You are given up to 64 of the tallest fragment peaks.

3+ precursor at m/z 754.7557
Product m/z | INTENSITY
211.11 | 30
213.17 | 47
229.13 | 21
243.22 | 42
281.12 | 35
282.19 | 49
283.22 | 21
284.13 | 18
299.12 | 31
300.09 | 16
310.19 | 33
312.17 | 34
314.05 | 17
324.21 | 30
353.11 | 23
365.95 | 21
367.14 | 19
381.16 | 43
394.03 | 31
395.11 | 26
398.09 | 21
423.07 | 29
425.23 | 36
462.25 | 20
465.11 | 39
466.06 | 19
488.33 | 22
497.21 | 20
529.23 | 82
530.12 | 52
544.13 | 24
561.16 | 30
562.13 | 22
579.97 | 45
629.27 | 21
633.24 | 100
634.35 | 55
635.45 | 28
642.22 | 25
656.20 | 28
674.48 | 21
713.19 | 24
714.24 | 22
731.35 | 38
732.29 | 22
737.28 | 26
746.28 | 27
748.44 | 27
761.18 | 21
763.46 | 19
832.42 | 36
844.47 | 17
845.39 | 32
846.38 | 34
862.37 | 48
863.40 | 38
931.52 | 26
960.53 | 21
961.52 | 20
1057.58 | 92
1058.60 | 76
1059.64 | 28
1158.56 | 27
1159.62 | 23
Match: QAVVYLGMIETPDVLPLLYK
Confidence: near certain, 99%
Elemental formula: C107H172N22O29S
Monoisotopic mass: 2261.2381 Da
Backbone bonds with an ion: 13 of 19
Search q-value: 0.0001
Protein: Uncharacterized protein YpgR (ypgR, P54169)
Position in protein: 254-273
Neutral mass: 2261.245 Da
Stretches of unproven order: Q1-V3, L6-G7, P16-L18, Y19-K20
Fragment matches:
281.12,b3-H2O or b5 2+
299.12,b3
310.19,y2
381.16,b4-NH3
398.09,b4
423.07,y3 or y7 2+
488.33,b9 2+
529.23,y9 2+
561.16,b5
579.97,y10 2+
633.24,y5
634.35,y5 13C
731.35,b7
732.29,b7 13C
746.28,y6
844.47,b8-H2O
845.39,y7
862.37,b8
960.53,y8
1057.58,y9
1158.56,y10
1159.62,y10 13C

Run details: The sample analysed here came from Bacillus subtilis subsp. subtilis NCIB 3610 = ATCC 6051 = DSM 10. Experimental condition: strain: NCIB 3610; material: pellicle biofilm cells; time: 32 h. The digestion used trypsin. Frag. method: HCD. Expect fragment mass errors of up to 0.5 m/z.